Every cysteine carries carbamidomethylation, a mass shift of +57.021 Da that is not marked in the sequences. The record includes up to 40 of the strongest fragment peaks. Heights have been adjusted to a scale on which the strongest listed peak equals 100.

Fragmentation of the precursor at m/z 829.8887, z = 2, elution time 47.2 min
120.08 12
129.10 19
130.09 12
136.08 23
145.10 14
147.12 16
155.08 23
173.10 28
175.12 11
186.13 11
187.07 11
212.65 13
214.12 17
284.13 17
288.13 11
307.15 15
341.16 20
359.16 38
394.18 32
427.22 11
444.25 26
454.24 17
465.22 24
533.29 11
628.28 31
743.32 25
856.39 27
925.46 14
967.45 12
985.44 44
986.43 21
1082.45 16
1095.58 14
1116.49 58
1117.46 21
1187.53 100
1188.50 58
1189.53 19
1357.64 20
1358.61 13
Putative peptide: ATEGIAMEIDYASCK (99%)
Mods: only the fixed ones
Molecular formula: C69H111N17O26S2
Calculated mass: 1657.7328 Da
Mass error: +18.1 ppm
Bonds covered: 12 of 14
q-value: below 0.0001
Species: Homo sapiens
Neutral mass: 1657.763 Da
Order not shown by the fragments: A1-T2, E8-I9
Identified fragments:
120.08 12 ?
129.10 19 y1-H2O
130.09 12 y1-NH3
136.08 23 immonium Y
145.10 14 a2
147.12 16 y1
155.08 23 b2-H2O
173.10 28 b2
175.12 11 ?
186.13 11 ?
187.07 11 int EG
212.65 13 ?
214.12 17 ?
284.13 17 b3-H2O
288.13 11 ?
307.15 15 y2
341.16 20 ?
359.16 38 b4
394.18 32 y3
427.22 11 ?
444.25 26 ?
454.24 17 b5-H2O
465.22 24 y4
533.29 11 ?
628.28 31 y5
743.32 25 y6
856.39 27 ?
925.46 14 ?
967.45 12 ?
985.44 44 y8
986.43 21 ?
1082.45 16 ?
1095.58 14 ?
1116.49 58 y9
1117.46 21 ?
1187.53 100 y10
1188.50 58 ?
1189.53 19 ?
1357.64 20 y12
1358.61 13 ?

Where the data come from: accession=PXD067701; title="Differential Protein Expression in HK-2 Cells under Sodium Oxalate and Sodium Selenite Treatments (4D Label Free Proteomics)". This one is from Homo sapiens. Sample details: strain: HK-2; material: cells; treatment: sodium oxalate. The peptides come from proteins digested with trypsin. Spectra from Q Exactive, fragmentation method HCD.